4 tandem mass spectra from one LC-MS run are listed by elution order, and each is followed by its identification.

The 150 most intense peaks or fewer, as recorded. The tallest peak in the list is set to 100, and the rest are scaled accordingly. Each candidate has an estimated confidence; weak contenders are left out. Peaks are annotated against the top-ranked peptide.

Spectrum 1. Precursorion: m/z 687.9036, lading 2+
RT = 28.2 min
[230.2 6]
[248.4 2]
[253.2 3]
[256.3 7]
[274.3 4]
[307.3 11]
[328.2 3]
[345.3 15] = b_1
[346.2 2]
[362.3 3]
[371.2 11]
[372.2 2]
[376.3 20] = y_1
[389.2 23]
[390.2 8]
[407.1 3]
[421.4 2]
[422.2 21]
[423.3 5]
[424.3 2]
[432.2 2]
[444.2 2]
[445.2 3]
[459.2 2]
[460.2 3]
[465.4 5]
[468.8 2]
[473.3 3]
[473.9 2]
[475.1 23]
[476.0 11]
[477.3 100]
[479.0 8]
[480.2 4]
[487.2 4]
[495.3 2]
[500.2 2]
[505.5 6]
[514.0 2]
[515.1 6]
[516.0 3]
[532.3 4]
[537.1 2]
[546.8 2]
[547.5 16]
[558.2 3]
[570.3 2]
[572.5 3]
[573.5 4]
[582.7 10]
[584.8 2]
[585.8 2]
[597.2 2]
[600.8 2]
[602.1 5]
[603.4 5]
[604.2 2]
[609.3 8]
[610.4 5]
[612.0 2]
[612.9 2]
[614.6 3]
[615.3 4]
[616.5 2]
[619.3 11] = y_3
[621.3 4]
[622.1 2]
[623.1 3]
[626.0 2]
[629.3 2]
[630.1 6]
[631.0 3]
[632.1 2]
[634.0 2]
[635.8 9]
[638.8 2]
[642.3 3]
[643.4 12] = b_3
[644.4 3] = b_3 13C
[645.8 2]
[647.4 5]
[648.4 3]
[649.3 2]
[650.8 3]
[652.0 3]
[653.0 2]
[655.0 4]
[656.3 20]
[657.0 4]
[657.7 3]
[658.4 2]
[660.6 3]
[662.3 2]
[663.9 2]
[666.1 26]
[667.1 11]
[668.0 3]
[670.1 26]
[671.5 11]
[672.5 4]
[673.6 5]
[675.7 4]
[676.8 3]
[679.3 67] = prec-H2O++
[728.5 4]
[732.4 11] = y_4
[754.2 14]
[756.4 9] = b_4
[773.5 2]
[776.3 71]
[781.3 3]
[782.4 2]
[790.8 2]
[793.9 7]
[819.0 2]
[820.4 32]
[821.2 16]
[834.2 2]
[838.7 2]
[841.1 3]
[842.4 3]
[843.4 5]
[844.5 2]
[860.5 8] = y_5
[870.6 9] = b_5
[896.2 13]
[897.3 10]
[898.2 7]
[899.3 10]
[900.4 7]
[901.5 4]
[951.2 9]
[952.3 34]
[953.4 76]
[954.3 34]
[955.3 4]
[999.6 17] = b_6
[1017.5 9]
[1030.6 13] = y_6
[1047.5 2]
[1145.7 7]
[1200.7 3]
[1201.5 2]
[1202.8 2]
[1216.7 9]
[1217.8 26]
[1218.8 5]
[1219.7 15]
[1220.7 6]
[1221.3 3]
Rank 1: (tmt)-DK(ac)QLNEK(tmt)
How sure: 99%
Modified residues: a TMT 6/10/11-plex tag on the N-terminus, acetylation on K2 and a TMT 6/10/11-plex tag on K7 | Molecular formula: C54[13C]8H105N13[15N]2O19 | Protein's organism: Homo sapiens | Order taken from the database: none

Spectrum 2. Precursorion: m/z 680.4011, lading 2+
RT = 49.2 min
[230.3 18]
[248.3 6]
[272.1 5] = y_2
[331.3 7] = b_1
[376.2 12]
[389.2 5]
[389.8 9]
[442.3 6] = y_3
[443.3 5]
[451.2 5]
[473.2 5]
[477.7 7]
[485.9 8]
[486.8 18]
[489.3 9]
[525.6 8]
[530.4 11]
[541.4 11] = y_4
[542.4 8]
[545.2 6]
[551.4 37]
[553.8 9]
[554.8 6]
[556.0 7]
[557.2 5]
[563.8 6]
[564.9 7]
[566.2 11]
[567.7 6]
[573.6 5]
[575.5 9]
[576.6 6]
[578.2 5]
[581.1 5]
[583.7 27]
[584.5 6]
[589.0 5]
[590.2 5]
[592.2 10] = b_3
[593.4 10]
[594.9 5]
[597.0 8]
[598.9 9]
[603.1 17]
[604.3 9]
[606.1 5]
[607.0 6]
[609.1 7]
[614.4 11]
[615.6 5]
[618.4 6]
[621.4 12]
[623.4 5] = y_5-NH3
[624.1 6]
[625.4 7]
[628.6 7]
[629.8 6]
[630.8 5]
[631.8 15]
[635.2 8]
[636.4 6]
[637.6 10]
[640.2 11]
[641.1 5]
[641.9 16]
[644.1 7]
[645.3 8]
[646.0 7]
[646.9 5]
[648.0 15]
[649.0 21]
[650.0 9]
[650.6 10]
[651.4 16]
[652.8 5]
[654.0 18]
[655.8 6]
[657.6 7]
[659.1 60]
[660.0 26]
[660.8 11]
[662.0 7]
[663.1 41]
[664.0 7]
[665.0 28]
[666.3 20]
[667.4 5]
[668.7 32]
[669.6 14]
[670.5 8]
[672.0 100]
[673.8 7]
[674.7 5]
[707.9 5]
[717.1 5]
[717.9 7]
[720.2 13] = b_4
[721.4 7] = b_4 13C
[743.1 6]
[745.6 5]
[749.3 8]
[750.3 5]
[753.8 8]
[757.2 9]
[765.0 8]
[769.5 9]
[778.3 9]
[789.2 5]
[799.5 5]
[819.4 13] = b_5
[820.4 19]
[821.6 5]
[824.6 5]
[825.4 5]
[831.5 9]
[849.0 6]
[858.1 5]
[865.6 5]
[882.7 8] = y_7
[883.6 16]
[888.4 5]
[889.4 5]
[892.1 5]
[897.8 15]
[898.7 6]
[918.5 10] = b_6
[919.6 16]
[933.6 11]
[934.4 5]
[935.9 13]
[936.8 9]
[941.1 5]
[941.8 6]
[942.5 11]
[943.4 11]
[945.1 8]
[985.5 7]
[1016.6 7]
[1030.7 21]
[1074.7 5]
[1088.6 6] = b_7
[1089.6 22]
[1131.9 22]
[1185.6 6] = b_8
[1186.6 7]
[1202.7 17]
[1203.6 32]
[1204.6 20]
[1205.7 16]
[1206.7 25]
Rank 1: (tmt)-TFNQVVK(ac)PR
How sure: 90%
Modified residues: a TMT 6/10/11-plex tag on the N-terminus and acetylation on K7 | Molecular formula: C59[13C]4H103N16[15N]O16 | Protein's organism: Homo sapiens | Order taken from the database: none

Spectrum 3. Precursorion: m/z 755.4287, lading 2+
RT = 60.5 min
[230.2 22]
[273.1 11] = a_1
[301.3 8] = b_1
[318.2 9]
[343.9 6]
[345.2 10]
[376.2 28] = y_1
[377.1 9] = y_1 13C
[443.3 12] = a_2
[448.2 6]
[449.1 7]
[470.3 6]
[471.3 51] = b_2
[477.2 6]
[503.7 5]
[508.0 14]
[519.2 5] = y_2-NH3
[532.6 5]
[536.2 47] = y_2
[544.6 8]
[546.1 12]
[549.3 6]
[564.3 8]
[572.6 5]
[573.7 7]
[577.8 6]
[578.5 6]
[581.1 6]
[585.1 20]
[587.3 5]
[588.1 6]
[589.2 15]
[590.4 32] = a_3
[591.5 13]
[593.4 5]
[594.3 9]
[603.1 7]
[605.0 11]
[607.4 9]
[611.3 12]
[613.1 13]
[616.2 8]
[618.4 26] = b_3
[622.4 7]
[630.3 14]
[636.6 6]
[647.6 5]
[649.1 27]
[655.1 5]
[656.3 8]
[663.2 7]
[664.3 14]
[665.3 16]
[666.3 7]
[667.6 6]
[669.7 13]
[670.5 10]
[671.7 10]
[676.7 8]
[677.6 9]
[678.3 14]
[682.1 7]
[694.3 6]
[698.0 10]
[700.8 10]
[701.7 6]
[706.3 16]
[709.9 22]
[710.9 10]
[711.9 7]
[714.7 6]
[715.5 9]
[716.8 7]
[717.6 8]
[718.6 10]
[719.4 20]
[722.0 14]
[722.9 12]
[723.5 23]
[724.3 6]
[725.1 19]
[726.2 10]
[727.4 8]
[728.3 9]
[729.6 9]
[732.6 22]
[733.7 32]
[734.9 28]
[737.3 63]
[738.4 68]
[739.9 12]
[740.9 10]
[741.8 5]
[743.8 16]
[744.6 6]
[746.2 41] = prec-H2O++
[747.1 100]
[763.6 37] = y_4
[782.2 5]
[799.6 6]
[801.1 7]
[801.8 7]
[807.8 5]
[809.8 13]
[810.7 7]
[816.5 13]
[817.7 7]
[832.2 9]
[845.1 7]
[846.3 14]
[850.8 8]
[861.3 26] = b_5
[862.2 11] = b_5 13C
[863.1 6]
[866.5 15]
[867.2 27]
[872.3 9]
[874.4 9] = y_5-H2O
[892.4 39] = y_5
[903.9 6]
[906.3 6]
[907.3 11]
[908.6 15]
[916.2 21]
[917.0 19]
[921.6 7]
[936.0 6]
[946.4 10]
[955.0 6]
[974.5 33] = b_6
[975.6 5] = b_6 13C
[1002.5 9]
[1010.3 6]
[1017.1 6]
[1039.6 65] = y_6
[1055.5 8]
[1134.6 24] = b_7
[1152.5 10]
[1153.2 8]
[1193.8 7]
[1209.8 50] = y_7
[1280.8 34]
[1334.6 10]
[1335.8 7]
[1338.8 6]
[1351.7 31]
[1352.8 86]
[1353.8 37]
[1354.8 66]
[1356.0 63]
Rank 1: (tmt)-AK(ac)FENLC(cam)K(tmt)
How sure: 99%
Modified residues: a TMT 6/10/11-plex tag on the N-terminus, acetylation on K2, carbamidomethylation on C7 and a TMT 6/10/11-plex tag on K8 | Molecular formula: C62[13C]8H114N14[15N]2O18S | Order taken from the database: none

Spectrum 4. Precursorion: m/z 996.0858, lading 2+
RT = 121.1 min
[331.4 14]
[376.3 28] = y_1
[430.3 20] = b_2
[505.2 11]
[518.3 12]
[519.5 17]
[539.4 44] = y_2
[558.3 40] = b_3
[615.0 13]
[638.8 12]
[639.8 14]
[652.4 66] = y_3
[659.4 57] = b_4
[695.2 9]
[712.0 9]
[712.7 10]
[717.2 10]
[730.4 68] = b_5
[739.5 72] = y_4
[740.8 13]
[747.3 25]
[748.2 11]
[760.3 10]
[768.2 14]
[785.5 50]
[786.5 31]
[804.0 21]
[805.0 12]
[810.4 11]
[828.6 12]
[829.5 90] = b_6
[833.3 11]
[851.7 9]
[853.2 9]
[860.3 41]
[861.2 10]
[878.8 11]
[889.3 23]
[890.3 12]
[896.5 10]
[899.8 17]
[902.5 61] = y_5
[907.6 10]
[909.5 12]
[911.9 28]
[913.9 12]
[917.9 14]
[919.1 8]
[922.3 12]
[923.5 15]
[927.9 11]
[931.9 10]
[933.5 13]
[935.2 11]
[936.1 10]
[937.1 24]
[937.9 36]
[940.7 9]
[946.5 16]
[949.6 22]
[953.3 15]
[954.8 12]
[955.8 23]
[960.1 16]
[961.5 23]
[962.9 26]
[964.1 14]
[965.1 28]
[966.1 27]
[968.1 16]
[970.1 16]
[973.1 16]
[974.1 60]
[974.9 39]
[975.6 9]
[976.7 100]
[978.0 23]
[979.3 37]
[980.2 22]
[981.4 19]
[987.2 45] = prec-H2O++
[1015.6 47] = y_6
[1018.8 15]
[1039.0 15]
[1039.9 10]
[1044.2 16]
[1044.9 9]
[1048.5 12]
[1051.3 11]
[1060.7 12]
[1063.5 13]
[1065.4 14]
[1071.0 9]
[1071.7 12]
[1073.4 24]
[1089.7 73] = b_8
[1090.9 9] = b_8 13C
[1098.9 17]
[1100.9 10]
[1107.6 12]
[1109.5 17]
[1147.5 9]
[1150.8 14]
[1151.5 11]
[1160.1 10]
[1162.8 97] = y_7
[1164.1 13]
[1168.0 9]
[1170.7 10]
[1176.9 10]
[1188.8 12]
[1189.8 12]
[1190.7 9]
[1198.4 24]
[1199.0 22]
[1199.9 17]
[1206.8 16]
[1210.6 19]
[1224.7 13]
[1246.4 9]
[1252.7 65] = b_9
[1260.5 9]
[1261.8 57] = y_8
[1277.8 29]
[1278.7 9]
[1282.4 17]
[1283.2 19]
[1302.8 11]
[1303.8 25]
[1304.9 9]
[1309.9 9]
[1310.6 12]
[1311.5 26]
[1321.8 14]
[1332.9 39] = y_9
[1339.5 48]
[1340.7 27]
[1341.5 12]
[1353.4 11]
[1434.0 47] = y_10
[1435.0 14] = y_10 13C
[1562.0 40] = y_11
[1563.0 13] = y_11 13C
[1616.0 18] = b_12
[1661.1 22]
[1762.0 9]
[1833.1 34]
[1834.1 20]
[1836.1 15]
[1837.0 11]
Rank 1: (tmt)-TVQTAVFLYSLYK(tmt)
How sure: 99%
Modified residues: a TMT 6/10/11-plex tag on the N-terminus and a TMT 6/10/11-plex tag on K13 | Molecular formula: C90[13C]8H153N17[15N]2O24 | Protein's organism: Homo sapiens | Order taken from the database: T1-V2

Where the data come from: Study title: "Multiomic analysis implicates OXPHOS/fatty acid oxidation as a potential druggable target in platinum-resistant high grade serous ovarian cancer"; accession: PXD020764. The origin of the sample is Homo sapiens. Experimental condition: material: cells; health: high grade serous ovarian cancer; extract: acetyl-lysine peptide enrichment (acetylome); multiplexed conditions: cell line pairs (platinum-sensitive and resistant), carboplatin 8 h, 24 h or vehicle, plus bridge channel. Protein digestion was performed with trypsin. The measurements used Orbitrap Fusion as the mass spectrometer and CID for fragmentation. MS2 resolution: low (0.5 m/z tolerance).